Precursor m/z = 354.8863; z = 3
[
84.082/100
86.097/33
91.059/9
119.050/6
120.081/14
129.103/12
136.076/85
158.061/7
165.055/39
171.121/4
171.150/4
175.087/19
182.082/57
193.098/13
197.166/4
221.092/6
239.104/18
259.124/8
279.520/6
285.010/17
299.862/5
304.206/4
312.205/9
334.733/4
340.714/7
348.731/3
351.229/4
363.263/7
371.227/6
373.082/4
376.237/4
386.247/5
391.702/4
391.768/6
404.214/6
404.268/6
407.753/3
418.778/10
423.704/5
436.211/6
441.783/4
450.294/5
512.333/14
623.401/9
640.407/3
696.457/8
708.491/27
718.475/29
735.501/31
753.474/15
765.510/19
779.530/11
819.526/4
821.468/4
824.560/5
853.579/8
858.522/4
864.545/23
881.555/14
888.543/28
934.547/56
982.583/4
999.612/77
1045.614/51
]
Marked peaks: 182.082 -> y1 +Y; 239.104 -> y2 +G; 821.468 -> y7; 934.547 -> y8 +L; 512.333 -> b4; 824.560 -> b7 +KIA; 221.092 -> y2-H2O; 623.401 -> b5-NH3; 312.205 -> b5-NH3²⁺; 735.501 -> b6-H2O; 404.268 -> b7-NH3²⁺; 864.545 -> b8-NH3; 84.082 -> K-NH3 immonium; 86.097 -> L/I immonium; 136.076 -> Y immonium
ID: KLRNKIAGY (secure)
Modified residues: none
Calculated mass: 1061.6346 Da
Explained intensity: 45%
Bonds covered: 5 of 8
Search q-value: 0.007
From protein: Small ribosomal subunit protein eS17 (RPS17, P08708)
Position in protein: 45-53
Neutral mass: 1061.637 Da

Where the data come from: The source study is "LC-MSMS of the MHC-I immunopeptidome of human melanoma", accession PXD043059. Sampled organism(s): Homo sapiens. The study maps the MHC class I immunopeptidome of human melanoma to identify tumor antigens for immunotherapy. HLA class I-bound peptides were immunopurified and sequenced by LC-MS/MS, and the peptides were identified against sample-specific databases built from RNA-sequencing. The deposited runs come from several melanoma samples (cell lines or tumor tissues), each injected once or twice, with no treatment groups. Experimental condition: extract: MHC class I immunoprecipitated peptides. The experiment did not involve protease digestion of the sample. Acquisition instrument: orbitrap.